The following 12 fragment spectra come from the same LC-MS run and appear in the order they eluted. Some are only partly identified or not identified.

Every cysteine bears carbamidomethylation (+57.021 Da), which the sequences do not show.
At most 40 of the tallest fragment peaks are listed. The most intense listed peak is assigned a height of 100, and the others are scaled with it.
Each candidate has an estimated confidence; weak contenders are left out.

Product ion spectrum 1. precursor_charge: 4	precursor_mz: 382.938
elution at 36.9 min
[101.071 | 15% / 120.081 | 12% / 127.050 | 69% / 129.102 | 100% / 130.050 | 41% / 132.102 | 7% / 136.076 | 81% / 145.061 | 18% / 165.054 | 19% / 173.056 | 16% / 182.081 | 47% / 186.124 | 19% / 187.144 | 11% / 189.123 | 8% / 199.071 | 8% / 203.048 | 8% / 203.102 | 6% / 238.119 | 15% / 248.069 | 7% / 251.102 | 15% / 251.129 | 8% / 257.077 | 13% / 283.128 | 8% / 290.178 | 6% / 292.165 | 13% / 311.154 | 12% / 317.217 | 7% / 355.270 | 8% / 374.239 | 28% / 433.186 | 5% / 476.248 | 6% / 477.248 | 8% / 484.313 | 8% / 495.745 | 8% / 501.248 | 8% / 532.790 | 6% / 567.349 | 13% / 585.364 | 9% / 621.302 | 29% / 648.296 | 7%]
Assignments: no assignments
Interpretation: unidentified
Neutral mass: 1527.723 Da

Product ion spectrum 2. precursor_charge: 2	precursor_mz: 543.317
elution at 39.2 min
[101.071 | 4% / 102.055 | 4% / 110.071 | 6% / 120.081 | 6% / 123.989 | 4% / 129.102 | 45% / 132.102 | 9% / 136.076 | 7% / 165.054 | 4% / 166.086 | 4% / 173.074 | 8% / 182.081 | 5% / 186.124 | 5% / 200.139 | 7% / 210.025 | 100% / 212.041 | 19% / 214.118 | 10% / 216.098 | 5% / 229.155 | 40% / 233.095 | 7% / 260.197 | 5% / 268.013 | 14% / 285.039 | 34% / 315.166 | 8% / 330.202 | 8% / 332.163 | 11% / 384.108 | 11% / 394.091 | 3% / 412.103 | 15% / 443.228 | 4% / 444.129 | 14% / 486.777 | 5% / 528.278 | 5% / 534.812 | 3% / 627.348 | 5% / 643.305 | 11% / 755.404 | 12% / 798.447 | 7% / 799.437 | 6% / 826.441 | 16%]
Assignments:
132.10	y1 +L
260.20	y2 +K
528.28	b4
627.35	b5 +V
755.40	b6 +Q
826.44	b7 +A
798.45	a7
101.07	Q immonium
102.06	E immonium
Interpretation: RLEEVQAKL
Match confidence: 0.90
Mods: none | Theoretical neutral mass: 1084.6241 Da | Backbone bonds with an ion: 5 of 8 | Neutral mass: 1084.619 Da | Residues whose order the peaks leave open: R1-E4

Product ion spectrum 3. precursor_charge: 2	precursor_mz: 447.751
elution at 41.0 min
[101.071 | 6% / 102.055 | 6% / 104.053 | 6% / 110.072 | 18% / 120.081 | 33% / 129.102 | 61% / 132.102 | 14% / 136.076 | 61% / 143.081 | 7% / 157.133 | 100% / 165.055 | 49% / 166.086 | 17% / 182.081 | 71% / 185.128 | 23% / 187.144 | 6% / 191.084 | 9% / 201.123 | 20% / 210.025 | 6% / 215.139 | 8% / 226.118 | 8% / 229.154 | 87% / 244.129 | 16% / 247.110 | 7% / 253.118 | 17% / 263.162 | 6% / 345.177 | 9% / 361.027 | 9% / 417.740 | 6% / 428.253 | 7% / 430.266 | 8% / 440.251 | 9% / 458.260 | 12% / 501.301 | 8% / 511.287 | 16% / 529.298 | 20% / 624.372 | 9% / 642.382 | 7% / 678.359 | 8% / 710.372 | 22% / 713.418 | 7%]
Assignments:
182.08	y1 +Y
253.12	y2 +A
710.37	y6
185.13	b2 +AI
428.25	b4 +DK
529.30	b5 +T
642.38	b6 +I
713.42	b7 +A
511.29	b5-18
624.37	b6-18
157.13	a2
501.30	a5
187.14	TI-28 internal
215.14	TI internal
244.13	DK internal
345.18	DKT internal
458.26	IDKT internal
136.08	Y immonium
Interpretation: AIDKTIAY
Match confidence: 0.95
Mods: none | Theoretical neutral mass: 893.4858 Da | Backbone bonds with an ion: 5 of 7 | Neutral mass: 893.487 Da | Residues whose order the peaks leave open: A1-I2, D3-K4

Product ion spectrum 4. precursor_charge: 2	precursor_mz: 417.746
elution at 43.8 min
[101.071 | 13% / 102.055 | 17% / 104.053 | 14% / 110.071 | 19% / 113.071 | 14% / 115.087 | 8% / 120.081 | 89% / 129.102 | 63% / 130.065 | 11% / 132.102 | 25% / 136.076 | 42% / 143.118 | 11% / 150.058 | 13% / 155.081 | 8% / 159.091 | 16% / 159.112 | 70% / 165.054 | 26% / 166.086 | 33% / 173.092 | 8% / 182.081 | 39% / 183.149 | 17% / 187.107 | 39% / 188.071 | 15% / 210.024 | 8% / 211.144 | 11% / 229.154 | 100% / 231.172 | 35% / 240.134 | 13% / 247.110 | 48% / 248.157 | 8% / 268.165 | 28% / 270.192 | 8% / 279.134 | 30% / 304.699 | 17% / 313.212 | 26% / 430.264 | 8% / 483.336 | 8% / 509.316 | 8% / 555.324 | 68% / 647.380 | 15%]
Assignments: no assignments
Interpretation: not identified
Neutral mass: 833.477 Da

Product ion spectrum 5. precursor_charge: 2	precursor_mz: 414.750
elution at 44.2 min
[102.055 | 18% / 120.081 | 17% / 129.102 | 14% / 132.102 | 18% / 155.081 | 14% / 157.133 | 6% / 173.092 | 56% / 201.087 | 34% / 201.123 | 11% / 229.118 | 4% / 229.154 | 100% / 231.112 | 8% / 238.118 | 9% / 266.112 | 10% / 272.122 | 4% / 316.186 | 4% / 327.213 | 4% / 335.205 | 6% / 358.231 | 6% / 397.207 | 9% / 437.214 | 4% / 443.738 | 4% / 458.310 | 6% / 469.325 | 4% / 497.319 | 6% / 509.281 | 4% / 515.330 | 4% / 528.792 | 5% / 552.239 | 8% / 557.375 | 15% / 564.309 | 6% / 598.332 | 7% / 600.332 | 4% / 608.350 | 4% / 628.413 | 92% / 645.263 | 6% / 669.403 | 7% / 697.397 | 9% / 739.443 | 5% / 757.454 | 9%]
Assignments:
132.10	y1 +L
458.31	y4 +RAV
557.38	y5 +V
628.41	y6 +A
757.45	y7 +E
201.09	b2 +AE
272.12	b3 +A
598.33	b6 +VRA
697.40	b7 +V
739.44	y7-18
509.28	b5-18
173.09	a2
669.40	a7
327.21	AVR internal
102.06	E immonium
Interpretation: AEAVRAVL
Match confidence: 0.95
Mods: none | Theoretical neutral mass: 827.4865 Da | Backbone bonds with an ion: 6 of 7 | Neutral mass: 827.485 Da | Residues whose order the peaks leave open: R5-A6

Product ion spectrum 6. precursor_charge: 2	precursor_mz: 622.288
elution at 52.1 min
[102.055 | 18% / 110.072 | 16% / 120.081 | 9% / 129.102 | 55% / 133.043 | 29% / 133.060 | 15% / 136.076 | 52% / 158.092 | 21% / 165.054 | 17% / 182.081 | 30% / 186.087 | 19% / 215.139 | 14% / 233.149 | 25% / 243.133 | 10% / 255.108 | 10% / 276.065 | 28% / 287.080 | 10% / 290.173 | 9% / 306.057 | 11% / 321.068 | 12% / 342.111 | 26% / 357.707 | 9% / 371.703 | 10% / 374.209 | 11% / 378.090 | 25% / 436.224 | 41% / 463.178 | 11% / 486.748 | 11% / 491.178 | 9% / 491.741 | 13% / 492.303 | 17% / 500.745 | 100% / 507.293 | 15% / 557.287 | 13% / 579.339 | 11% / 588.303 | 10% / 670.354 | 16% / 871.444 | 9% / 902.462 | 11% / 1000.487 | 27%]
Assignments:
182.08	y1 +Y
342.11	y2 +C
902.46	b8
507.29	b5-18
670.35	b6-18
102.06	a1
374.21	PIY internal
588.30	PIYVD internal
133.04	C(cam) immonium
136.08	Y immonium
Interpretation: EGKPIYVDCY
Match confidence: 0.60
Lower-ranked matches: anything else (prob. 0.40)
Neutral mass: 1242.561 Da

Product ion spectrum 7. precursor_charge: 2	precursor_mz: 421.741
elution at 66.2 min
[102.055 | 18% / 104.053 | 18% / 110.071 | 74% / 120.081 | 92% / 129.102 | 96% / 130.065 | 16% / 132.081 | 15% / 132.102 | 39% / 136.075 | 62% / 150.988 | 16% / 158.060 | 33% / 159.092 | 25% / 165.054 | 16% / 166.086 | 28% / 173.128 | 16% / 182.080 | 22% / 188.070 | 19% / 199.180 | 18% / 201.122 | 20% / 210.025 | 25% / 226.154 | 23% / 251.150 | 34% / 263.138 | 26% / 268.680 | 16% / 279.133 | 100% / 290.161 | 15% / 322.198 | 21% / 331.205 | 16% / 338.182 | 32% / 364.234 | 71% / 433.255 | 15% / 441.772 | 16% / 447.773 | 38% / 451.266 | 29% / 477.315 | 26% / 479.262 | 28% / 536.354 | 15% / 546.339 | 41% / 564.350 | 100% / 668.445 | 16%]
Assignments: no assignments
Interpretation: unknown
Neutral mass: 841.467 Da

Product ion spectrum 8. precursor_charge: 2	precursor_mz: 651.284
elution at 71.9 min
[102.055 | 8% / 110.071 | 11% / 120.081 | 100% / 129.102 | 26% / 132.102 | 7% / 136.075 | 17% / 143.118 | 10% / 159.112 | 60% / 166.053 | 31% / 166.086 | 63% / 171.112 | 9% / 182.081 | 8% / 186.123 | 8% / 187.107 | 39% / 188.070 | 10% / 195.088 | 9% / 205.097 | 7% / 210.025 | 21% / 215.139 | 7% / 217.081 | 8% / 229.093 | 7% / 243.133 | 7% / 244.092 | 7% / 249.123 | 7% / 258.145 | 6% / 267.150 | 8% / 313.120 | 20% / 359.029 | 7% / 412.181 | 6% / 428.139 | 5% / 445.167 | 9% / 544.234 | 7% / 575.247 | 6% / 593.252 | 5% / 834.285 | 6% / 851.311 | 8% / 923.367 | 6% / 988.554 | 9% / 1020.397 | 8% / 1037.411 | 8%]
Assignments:
166.09	y1 +F
187.11	b2 +SV
258.15	b3 +A
593.25	b6 +DGY
923.37	b9 +SEN
1037.41	b10 +N
412.18	b5-18
575.25	b6-18
1020.40	b10-17
159.11	a2
143.12	VA-28 internal
171.11	VA internal
217.08	SE internal
229.09	NN internal
244.09	EN internal
445.17	SENN internal
102.06	E immonium
120.08	F immonium
136.08	Y immonium
Interpretation: SVADGYSENNVF
Match confidence: 0.95
Mods: none | Theoretical neutral mass: 1300.5572 Da | Backbone bonds with an ion: 6 of 11 | Neutral mass: 1300.553 Da | Residues whose order the peaks leave open: S1-V2, D4-Y6, S7-N9

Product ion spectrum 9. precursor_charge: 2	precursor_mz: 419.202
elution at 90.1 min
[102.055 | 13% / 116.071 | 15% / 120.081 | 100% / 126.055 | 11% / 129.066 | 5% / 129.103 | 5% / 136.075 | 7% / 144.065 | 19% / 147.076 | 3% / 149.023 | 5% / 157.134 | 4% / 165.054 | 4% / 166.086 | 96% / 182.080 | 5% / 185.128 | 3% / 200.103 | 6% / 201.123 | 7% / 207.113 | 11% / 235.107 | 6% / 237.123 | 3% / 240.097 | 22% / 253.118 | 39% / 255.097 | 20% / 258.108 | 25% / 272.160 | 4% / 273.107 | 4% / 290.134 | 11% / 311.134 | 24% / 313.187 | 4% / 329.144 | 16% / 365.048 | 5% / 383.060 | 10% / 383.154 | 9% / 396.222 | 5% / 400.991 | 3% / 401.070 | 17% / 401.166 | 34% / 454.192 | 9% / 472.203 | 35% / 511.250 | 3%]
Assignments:
166.09	y1 +F
253.12	y2 +S
144.07	b1 +(ac)-T
273.11	b2 +E
401.17	b3 +Q
472.20	b4 +A
235.11	y2-18
255.10	b2-18
383.15	b3-18
454.19	b4-18
116.07	a1
157.13	AI-28 internal
185.13	AI internal
200.10	QA internal
201.12	IS internal
240.10	EQ-18 internal
258.11	EQ internal
272.16	AIS internal
311.13	EQA-18 internal
313.19	QAI internal
329.14	EQA internal
102.06	E immonium
120.08	F immonium
Interpretation: (ac)-TEQAISF
Match confidence: 0.95
Mods: acetylation on the N-terminus | Theoretical neutral mass: 836.3916 Da | Backbone bonds with an ion: 6 of 6 | Neutral mass: 836.389 Da | Residues whose order the peaks leave open: none

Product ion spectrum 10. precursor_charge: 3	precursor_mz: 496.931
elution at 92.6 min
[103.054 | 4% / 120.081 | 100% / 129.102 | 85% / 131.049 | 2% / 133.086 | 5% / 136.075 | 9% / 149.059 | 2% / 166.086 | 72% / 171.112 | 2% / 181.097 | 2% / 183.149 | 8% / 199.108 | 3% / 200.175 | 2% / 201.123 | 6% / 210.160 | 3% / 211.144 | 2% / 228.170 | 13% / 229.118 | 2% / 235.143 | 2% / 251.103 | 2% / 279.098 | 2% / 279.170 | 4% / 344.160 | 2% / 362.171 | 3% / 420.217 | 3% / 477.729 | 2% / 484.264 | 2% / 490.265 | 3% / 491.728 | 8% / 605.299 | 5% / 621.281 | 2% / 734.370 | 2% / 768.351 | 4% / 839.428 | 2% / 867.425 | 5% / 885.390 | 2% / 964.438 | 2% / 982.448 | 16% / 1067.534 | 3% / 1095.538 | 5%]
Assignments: no assignments
Interpretation: unidentified
Neutral mass: 1487.771 Da

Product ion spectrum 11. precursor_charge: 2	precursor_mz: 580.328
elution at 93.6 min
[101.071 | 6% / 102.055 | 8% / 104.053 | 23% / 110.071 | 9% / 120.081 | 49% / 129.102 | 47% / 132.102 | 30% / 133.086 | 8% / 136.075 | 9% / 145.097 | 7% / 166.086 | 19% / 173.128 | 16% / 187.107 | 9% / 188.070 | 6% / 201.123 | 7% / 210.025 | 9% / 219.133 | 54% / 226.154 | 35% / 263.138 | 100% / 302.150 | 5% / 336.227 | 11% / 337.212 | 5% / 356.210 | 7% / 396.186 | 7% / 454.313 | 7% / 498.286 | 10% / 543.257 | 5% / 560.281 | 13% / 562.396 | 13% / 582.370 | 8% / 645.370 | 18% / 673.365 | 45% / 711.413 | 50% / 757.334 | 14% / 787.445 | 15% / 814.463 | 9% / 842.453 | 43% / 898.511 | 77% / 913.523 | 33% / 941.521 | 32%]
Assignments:
132.10	y1 +L
219.13	y2 +S
454.31	b4
582.37	b5 +Q
711.41	b6 +E
356.21	b6^2
842.45	b7 +M
941.52	b8 +V
201.12	y2-18
814.46	a7
913.52	a8
101.07	Q immonium
102.06	E immonium
104.05	M immonium
Interpretation: RLAIQEMVSL
Match confidence: 0.99
Mods: none | Theoretical neutral mass: 1158.6431 Da | Backbone bonds with an ion: 6 of 9 | Neutral mass: 1158.641 Da | Residues whose order the peaks leave open: R1-I4

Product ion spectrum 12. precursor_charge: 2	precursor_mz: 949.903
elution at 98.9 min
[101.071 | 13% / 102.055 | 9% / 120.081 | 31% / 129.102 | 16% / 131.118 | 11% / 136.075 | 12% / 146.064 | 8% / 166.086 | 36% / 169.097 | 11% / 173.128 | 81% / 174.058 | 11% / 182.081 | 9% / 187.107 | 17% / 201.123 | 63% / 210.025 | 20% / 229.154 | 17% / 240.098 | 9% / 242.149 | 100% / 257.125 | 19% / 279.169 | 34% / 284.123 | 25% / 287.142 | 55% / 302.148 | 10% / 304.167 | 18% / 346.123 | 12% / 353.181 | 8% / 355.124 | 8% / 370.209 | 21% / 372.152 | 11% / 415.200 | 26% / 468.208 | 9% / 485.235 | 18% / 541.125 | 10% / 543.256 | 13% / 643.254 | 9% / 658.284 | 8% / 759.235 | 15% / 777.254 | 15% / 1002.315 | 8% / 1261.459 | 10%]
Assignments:
166.09	y1 +F
279.17	y2 +L
174.06	b1 +(ac)-M
287.14	b2 +L
415.20	b3 +Q
543.26	b4 +Q
658.28	b5 +D
146.06	a1
346.12	DTE internal
370.21	LQQ internal
372.15	QQD internal
485.24	LQQD internal
101.07	Q immonium
102.06	E immonium
120.08	F immonium
Interpretation: (ac)-MLQQDSNDDTEDVSLF
Match confidence: 0.90
Mods: acetylation on the N-terminus | Theoretical neutral mass: 1897.7888 Da | Backbone bonds with an ion: 7 of 15 | Neutral mass: 1897.791 Da | Residues whose order the peaks leave open: S6-S14

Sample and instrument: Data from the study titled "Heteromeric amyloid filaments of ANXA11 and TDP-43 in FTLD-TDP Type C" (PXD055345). Source species: Homo sapiens. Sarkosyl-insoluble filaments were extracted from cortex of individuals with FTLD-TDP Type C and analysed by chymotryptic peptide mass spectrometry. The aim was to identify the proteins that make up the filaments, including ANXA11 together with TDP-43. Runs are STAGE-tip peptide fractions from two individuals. Sample conditions: material: prefrontal cortex, sarkosyl-insoluble filament extract; clinical group: FTLD-TDP type C; extract: sarkosyl-insoluble, chymotrypsin digest; fraction: 1. The protease here was chymotrypsin. Acquired on Q Exactive Plus with HCD.